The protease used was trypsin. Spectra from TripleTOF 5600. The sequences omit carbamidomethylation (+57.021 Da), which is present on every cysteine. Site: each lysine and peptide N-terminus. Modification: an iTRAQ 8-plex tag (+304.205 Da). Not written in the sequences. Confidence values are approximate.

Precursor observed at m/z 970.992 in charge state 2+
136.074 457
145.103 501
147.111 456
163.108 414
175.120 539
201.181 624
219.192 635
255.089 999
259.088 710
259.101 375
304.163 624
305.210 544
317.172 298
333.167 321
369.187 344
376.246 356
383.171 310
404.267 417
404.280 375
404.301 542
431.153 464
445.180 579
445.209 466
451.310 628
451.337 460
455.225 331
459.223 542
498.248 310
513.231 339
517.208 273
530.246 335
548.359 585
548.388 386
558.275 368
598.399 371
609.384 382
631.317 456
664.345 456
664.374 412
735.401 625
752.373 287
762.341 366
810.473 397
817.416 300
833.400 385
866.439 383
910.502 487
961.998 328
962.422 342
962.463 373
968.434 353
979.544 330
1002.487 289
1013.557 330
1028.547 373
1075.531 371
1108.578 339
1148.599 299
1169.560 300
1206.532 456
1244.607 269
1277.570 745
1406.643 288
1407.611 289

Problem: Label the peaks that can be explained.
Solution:
y1 175.120
y2 304.163
b1 404.280
y4-NH3 513.231
y5 631.317
b3 664.374
b4 735.401
y6 762.341
b5 866.439
y8 962.422
p-NH3^2 962.463
b6 979.544
b7 1108.578
y10 1206.532
y11 1277.570
y12 1406.643

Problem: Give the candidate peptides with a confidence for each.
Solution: VMEAMIEAMTPEER
Conf.: 99%